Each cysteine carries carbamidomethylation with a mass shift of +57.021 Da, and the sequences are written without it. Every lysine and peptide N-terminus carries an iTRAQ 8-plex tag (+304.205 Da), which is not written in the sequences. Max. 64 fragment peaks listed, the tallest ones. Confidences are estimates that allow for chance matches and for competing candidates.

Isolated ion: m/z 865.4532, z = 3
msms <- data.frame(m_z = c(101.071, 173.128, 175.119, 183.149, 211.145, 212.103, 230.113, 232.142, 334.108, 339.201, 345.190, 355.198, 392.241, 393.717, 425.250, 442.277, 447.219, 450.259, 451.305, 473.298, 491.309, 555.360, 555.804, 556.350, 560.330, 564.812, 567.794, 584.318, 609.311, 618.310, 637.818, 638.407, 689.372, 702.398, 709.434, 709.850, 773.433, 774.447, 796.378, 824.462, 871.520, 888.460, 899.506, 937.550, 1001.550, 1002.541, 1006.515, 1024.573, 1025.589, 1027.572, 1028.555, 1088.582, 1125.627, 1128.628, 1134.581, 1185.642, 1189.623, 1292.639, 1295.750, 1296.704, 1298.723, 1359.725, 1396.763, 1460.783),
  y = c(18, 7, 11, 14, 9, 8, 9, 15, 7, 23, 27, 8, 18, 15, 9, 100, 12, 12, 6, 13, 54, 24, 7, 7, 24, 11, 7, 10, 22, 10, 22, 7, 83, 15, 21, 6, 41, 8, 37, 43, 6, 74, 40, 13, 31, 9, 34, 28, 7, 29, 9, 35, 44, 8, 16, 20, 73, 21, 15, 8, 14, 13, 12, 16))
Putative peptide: none found

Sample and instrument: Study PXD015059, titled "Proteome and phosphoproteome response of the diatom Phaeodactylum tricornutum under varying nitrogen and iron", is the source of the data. Sample organism: Phaeodactylum tricornutum. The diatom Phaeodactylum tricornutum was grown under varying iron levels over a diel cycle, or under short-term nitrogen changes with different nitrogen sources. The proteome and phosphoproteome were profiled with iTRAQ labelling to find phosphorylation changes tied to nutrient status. The sample: material: cells. Digestion was done with trypsin. Mass spectrometer: LTQ Orbitrap Velos.